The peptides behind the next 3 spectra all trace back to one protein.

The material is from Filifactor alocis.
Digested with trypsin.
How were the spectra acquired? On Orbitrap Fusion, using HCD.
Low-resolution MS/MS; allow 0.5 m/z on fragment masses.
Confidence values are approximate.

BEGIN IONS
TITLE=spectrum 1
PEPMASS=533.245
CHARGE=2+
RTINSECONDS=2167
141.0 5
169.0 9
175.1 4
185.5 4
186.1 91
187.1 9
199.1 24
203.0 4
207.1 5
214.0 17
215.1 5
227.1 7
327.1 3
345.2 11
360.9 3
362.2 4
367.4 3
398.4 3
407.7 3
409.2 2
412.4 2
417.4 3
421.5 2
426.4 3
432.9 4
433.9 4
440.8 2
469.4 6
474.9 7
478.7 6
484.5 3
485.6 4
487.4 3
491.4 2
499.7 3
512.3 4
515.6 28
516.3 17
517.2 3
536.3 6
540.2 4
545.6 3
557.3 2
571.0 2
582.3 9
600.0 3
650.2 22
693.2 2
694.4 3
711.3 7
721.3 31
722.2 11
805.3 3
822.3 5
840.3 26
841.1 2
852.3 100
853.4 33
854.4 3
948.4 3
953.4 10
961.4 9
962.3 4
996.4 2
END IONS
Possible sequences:
1. NVMADTQMR (probable)
Explained peaks: y1 (175.1), a2 (186.1), b2 (214.0), b3-H2O (327.1), b3 (345.2), y5 (650.2), y6 (721.3), y6 13C (722.2), y7 (852.3), y7 13C (853.4)

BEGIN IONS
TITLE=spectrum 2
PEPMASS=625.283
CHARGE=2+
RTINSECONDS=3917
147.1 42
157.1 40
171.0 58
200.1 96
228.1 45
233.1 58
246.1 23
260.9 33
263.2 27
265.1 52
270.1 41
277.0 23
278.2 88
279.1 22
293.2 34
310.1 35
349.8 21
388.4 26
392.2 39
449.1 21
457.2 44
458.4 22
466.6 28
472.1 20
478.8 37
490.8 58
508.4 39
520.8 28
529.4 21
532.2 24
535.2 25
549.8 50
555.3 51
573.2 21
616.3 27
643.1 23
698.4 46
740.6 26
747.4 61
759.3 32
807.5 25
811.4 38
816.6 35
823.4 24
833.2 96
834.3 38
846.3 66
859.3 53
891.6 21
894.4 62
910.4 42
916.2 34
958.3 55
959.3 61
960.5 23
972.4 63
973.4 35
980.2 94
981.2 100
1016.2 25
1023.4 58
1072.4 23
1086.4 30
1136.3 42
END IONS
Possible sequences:
1. LGVM(ox)DYYNMK (secure)
Explained peaks: y1 (147.1), b2 (171.0), b3 (270.1), y2 (278.2), y3 (392.2), y7(2+) (490.8), b5 (532.2), y4 (555.3), p-H2O(2+) (616.3), y6 (833.2), y6 13C (834.3), b8 (972.4), b8 13C (973.4), y7 (980.2), y9 (1136.3)

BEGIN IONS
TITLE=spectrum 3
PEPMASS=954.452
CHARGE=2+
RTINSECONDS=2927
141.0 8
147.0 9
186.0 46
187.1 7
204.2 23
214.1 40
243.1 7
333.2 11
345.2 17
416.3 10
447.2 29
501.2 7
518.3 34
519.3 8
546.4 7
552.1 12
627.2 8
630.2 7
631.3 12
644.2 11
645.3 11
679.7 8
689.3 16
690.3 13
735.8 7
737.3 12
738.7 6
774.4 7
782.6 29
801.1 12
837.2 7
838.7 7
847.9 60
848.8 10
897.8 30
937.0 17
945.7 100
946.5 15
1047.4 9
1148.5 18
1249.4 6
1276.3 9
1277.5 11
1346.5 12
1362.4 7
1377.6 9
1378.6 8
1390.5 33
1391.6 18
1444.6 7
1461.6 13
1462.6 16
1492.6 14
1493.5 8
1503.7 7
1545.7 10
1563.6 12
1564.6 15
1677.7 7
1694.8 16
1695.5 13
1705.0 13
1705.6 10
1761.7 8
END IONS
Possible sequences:
1. NVMADTQMRETIAGGEGK (secure)
Explained peaks: y1 (147.0), a2 (186.0), y2 (204.2), b2 (214.1), y3 (333.2), b3 (345.2), b4 (416.3), y5 (447.2), y6-NH3 (501.2), y6 (518.3), y6 13C (519.3), y7 (631.3), y13(2+) (689.3), y15(2+) (782.6), y16(2+) (847.9), y17(2+) (897.8), p-H2O(2+) (945.7), b9 (1047.4), y11 (1148.5), b11 (1277.5), y13 (1377.6), y13 13C (1378.6), b12 (1390.5), b12 13C (1391.6), b13-NH3 (1444.6), b13 (1461.6), y14 (1492.6), y14 13C (1493.5), y15-H2O (1545.7), y15 (1563.6), y16-NH3 (1677.7), y16 (1694.8), b16 (1705.0), b17 (1761.7)

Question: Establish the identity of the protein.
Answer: Flotillin-like protein FloA (floA, D6GTG3).

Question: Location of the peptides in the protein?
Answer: LGVMDYYNMK (293-302), NVMADTQMR (303-311), NVMADTQMRETIAGGEGK (303-320).

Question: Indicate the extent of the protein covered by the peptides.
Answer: The protein has 323 residues and they cover 28 of them (9%).